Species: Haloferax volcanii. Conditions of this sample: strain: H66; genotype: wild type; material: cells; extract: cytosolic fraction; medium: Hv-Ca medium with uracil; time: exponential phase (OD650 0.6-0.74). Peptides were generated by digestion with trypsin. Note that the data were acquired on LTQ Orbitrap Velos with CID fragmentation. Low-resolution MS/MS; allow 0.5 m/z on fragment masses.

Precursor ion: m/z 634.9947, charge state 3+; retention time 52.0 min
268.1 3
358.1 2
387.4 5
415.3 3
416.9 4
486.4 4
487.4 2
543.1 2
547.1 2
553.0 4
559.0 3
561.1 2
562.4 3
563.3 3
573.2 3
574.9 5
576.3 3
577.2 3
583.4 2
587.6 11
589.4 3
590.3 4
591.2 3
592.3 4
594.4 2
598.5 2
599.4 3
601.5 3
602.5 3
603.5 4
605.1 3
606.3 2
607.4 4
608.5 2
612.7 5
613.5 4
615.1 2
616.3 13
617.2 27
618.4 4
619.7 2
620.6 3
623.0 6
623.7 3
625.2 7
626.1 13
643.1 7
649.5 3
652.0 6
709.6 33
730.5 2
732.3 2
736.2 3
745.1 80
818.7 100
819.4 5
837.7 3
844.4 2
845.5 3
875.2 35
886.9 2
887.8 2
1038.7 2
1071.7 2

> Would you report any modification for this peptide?
No reportable modification.

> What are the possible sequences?
GPLFADEPEDTKTEILK
Conf.: almost certain
Other contenders: none

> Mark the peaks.
y5	603.5
y10^2	587.6
y11^2	652.0
y12^2	709.6
y13^2	745.1
y14^2	818.7
y15^2	875.2
y16^3	616.3
b3	268.1
b4	415.3
b5	486.4

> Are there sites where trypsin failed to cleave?
Yes: after K12 (1 in all).